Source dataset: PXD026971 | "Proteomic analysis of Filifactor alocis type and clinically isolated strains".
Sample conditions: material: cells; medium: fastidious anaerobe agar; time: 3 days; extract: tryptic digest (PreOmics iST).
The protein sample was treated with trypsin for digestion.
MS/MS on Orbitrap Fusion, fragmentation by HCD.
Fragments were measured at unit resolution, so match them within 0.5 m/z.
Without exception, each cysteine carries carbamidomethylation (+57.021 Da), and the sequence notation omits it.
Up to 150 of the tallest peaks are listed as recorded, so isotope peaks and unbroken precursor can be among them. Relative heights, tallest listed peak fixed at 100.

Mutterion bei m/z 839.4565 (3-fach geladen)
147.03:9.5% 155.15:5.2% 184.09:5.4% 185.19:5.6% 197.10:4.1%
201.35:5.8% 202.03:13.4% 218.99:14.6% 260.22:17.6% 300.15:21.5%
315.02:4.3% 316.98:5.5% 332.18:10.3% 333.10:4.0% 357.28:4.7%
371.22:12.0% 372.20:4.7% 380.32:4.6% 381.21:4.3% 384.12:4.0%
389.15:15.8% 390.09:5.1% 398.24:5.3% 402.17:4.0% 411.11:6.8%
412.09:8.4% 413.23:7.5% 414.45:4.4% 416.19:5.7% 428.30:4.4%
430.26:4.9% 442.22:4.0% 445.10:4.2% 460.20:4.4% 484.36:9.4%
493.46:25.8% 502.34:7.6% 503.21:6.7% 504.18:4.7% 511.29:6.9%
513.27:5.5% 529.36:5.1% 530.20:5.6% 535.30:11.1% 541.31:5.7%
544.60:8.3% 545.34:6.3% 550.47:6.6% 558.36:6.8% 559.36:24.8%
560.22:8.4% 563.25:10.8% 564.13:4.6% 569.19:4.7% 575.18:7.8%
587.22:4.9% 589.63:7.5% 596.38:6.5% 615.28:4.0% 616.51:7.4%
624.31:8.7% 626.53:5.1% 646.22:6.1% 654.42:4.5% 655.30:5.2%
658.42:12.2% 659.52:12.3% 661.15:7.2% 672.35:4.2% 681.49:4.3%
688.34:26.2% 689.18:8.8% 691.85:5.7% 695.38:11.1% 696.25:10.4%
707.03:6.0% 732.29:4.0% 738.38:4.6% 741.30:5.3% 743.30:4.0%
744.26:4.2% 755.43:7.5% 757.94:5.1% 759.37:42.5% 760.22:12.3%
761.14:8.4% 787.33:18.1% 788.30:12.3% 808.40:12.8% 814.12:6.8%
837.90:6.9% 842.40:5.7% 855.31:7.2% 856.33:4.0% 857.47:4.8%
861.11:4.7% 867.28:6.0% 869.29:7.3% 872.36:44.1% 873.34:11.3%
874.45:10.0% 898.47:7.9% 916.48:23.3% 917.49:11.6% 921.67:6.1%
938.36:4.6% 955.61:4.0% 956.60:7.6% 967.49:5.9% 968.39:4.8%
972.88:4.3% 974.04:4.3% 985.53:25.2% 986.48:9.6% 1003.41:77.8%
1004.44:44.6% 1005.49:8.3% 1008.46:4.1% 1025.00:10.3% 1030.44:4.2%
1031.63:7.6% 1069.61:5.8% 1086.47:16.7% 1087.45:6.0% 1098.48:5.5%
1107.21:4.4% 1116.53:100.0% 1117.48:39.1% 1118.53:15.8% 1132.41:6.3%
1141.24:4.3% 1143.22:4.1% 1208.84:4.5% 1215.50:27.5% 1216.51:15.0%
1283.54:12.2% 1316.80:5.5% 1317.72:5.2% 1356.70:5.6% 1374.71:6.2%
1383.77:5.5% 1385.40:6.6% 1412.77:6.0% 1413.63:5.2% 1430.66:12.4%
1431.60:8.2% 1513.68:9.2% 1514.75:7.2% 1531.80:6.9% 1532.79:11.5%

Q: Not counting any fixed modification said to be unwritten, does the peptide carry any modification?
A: Yes, this peptide carries oxidation on M2.

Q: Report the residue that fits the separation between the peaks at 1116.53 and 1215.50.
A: For a gap of 98.97, the match is valine (V), with residue mass 99.07.

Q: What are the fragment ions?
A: 1116.53: y10; 1003.41: y9; 1004.44: y9 M+1; 872.36: b8; 759.37: b7; 1117.48: y10 M+1; 1215.50: y11; 688.34: b6; 985.53: b9; 559.36: y5; 916.48: y8; 787.33: y7; 260.22: y2; 1086.47: b10; 389.15: y3; 1216.51: y11 M+1; 218.99: b2; 1430.66: y14; 760.22: b7 M+1; 658.42: y6; 1283.54: b13-18; 371.22: y3-18 or b7-18^2; 917.49: y8 M+1; 873.34: b8 M+1; 332.18: b3; 986.48: b9 M+1; 147.03: y1; 1513.68: b15 or y15-18; 689.18: b6 M+1; 560.22: y5 M+1; 1431.60: y14 M+1; 575.18: b5; 855.31: b8-17; 1531.80: y15; 1087.45: b10 M+1; 967.49: b9-18; 1098.48: y10-18; 741.30: b7-18; 390.09: y3 M+1; 460.20: b4

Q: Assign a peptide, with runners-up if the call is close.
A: AM[Oxidation]LQDIAILTGGTVISEEVGLELK (confidence 0.99)

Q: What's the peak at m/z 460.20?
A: At m/z 460.20: b4, corresponding to the first 4 residues (AMLQ), charge 1+.